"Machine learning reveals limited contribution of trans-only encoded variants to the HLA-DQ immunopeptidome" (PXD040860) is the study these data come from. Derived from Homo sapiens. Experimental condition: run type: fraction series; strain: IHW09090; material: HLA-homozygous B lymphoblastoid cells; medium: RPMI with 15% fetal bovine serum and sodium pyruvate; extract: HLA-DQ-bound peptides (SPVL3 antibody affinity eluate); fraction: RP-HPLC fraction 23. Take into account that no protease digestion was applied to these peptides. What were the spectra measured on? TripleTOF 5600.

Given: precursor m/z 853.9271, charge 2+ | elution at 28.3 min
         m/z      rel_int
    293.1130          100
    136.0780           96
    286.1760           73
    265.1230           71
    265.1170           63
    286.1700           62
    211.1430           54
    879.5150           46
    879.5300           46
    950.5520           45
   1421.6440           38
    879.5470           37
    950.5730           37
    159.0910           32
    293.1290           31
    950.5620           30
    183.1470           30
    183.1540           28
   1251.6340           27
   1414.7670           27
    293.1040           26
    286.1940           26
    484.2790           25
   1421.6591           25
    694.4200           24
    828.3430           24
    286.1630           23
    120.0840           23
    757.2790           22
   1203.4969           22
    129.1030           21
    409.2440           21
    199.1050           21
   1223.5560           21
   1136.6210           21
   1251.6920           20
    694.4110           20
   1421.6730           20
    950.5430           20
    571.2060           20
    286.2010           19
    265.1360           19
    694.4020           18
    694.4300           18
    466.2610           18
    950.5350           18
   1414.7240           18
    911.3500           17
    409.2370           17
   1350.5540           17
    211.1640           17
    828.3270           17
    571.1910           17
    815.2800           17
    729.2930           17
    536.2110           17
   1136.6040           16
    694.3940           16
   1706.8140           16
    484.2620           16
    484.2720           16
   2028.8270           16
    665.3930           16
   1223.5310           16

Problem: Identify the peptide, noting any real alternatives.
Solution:
#1 YEYDWAGKPLPTPIG (near certain, 99%)

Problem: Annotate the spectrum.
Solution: 293.1130 b2; 136.0780 immonium Y; 286.1760 y3; 265.1170 a2; 879.5300 y9; 159.0910 immonium W; 950.5620 y10; 484.2790 y5; 757.2790 b5; 409.2440 internal PLPT; 1223.5560 b10; 1251.6920 y12; 694.4110 y7; 1421.6730 b12; 571.2060 b4; 466.2610 y5-H2O; 1414.7240 y13; 828.3270 b6; 536.2110 internal YDWA

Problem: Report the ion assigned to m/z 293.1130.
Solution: That peak, m/z 293.1130, is b2: the first 2 residues (YE), charge 1+.

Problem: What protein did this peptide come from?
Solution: Casein kinase I isoform gamma-2 (CSNK1G2, P78368), residues 325 to 339.

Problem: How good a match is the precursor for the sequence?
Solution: From the calculated m/z, 853.9249, an error of +2.6 ppm follows.